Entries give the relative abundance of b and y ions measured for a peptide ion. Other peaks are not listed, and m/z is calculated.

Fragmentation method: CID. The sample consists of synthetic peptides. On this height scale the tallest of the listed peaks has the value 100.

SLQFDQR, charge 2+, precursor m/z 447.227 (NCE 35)
175.119 3 y1
201.123 31 b2
283.140 1 y4++
303.178 25 y2
329.182 20 b3
347.169 100 y5++
403.711 4 y6++
418.204 16 y3
476.250 8 b4
565.273 83 y4
591.277 17 b5
693.331 96 y5
719.336 3 b6
806.416 1 y6

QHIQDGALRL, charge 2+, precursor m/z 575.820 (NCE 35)
265.176 1 y5++
266.125 12 b2
288.203 33 y2
340.162 4 b6++
379.209 22 b3
401.287 20 y3
432.222 1 b8++
443.261 9 y8++
472.324 8 y4
507.267 7 b4
510.273 98 b9++
511.791 23 y9++
529.346 100 y5
622.294 13 b5
644.373 56 y6
679.316 2 b6
750.353 2 b7
772.431 81 y7
863.437 4 b8
885.515 69 y8
1019.538 3 b9
1022.574 1 y9

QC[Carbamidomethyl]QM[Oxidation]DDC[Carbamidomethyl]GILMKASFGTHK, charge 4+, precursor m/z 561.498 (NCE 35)
193.113 1 y3++
197.108 4 y5+++
226.119 5 y6+++
284.172 8 y2
289.096 5 b2
292.496 3 y8+++
295.158 4 y5++
336.176 2 y9+++
338.674 2 y6++
374.193 28 y7++
385.219 8 y3
411.566 11 y11+++
417.155 19 b3
430.573 22 y12+++
438.240 26 y8++
442.241 19 y4
503.761 38 y9++
589.309 14 y5
609.613 31 y16+++
616.845 8 y11++
645.355 100 y12++
652.299 31 y17+++
676.341 20 y6
679.217 14 b5
699.627 25 b18+++
705.642 14 y18+++
725.371 56 y13++
747.378 24 y7
748.804 15 b12++
782.884 13 y14++
784.322 10 b13++
794.244 24 b6
875.473 8 y8
901.372 2 b15++
913.915 6 y16++
929.883 1 b16++
954.275 7 b7
980.407 2 b17++
1006.514 1 y9
1011.297 14 b8
1048.937 1 b18++
1119.598 1 y10
1124.380 1 b9

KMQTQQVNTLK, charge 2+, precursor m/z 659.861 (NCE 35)
260.143 31 b2
260.197 31 y2
309.157 1 b5++
361.245 22 y3
373.187 1 b6++
388.201 10 b3
415.740 1 y7++
466.264 2 y8++
475.287 53 y4
479.742 2 b8++
489.249 12 b4
530.266 38 b9++
530.293 38 y9++
574.356 35 y5
586.808 26 b10++
595.814 33 y10++
617.308 16 b5
702.414 38 y6
745.366 16 b6
830.473 33 y7
844.435 40 b7
931.521 92 y8
958.477 19 b8
1059.525 100 b9
1059.579 100 y9
1172.609 46 b10
1190.620 82 y10

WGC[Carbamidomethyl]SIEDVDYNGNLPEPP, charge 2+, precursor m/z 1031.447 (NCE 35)
342.166 1 y3
404.139 1 b3
439.219 22 y4
491.171 1 b4
552.303 5 y5
604.255 2 b5
666.346 1 y6
723.367 6 y7
733.297 5 b6
837.410 18 y8
848.324 4 b7
947.393 51 b8
1000.473 15 y9
1062.420 13 b9
1115.500 61 y10
1214.569 4 y11
1225.483 16 b10
1329.596 10 y12
1339.526 11 b11
1396.547 1 b12
1458.638 7 y13
1510.590 7 b13
1571.722 1 y14
1623.674 55 b14
1658.754 1 y15
1720.727 1 b15
1849.770 100 b16

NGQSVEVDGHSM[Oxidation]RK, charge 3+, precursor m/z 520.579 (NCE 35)
172.072 4 b2
225.628 1 y3++
300.130 12 b3
337.674 1 y5++
366.185 14 y6++
387.162 2 b4
423.698 6 y7++
450.249 1 y3
473.232 11 y8++
512.228 12 b10++
537.753 66 y9++
555.744 2 b11++
587.288 50 y10++
615.273 1 b6
629.262 1 b12++
630.804 100 y11++
674.340 1 y5
694.833 36 y12++
707.312 6 b13++
714.342 4 b7
723.344 22 y13++
731.362 2 y6
829.369 1 b8

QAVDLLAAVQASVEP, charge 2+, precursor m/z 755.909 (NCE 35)
245.113 15 y2
299.171 3 b3
344.182 10 y3
414.198 1 b4
431.214 3 y4
502.251 10 y5
527.282 11 b5
630.309 48 y6
640.366 73 b6
711.404 100 b7
729.378 49 y7
782.441 34 b8
800.415 19 y8
871.452 21 y9
881.509 92 b9
984.536 9 y10
1009.568 18 b10
1080.605 22 b11
1097.620 4 y11
1167.637 9 b12
1212.647 7 y12
1266.705 19 b13
1311.715 3 y13
1395.748 56 b14

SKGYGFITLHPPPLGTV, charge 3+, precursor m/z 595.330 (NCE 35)
216.134 5 b2
219.134 2 y2
247.124 1 b5++
273.156 1 b3
276.155 3 y3
320.658 1 b6++
377.200 1 b7++
389.239 1 y4
409.232 1 y8++
427.724 1 b8++
436.219 2 b4
465.774 1 y9++
484.266 1 b9++
486.292 1 y5
493.241 1 b5
516.298 3 y10++
552.795 41 b10++
572.840 1 y11++
583.345 42 y6
601.322 1 b11++
640.309 1 b6
646.374 1 y12++
649.848 1 b12++
680.398 6 y7
698.375 2 b13++
753.393 3 b7
754.917 63 b14++
756.417 23 y14++
783.427 20 b15++
784.927 7 y15++
817.457 1 y8
833.951 100 b16++
854.441 1 b8
930.541 1 y9
967.525 1 b9
1031.588 1 y10
1104.584 2 b10
1201.636 1 b11
1298.689 1 b12

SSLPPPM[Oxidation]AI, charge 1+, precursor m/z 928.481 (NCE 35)
350.174 1 y3
385.208 1 b4
447.227 3 y4
482.261 1 b5
544.280 4 y5
579.314 1 b6
641.333 100 y6
726.349 1 b7
754.417 3 y7
797.386 3 b8

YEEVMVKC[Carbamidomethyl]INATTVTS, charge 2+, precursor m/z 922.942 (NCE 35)
293.113 4 b2
306.166 2 y3
407.214 5 y4
422.156 6 b3
508.261 9 y5
520.233 1 b8++
521.224 6 b4
579.298 6 y6
597.313 1 y11++
633.797 4 b10++
652.265 13 b5
662.834 1 y12++
669.315 8 b11++
693.341 14 y7
712.368 4 y13++
719.839 11 b12++
751.333 41 b6
770.363 17 b13++
806.425 11 y8
819.897 46 b14++
841.410 19 y15++
870.421 100 b15++
879.428 17 b7
966.456 4 y9
1039.459 6 b8
1094.551 20 y10
1152.543 40 b9
1193.620 8 y11
1266.586 15 b10
1324.660 7 y12
1337.623 26 b11
1423.728 2 y13
1438.671 25 b12
1539.718 11 b13
1552.771 1 y14
1638.787 4 b14

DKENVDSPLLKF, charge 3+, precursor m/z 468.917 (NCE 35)
166.086 48 y1
187.090 3 b3++
204.136 1 y3++
244.111 5 b4++
244.129 5 b2
293.645 8 b5++
294.181 32 y2
309.205 68 y5++
351.159 32 b6++
352.721 39 y6++
373.172 5 b3
394.675 48 b7++
407.265 33 y3
410.234 24 y7++
443.201 7 b8++
459.768 49 y8++
487.215 16 b4
499.743 8 b9++
520.349 25 y4
556.285 24 b10++
581.311 14 y10++
586.283 21 b5
617.402 56 y5
620.333 100 b11++
645.359 4 y11++
701.310 15 b6
704.434 19 y6
788.342 20 b7
819.461 11 y7
885.395 1 b8
918.529 1 y8
998.479 1 b9
1111.563 6 b10

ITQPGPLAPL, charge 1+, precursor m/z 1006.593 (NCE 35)
300.192 1 y3
343.198 1 b3
413.276 1 y4
440.250 1 b4
497.272 1 b5
510.329 4 y5
567.350 1 y6
594.325 1 b6
664.403 78 y7
707.409 7 b7
778.446 100 b8
792.461 9 y8
875.499 4 b9
893.509 1 y9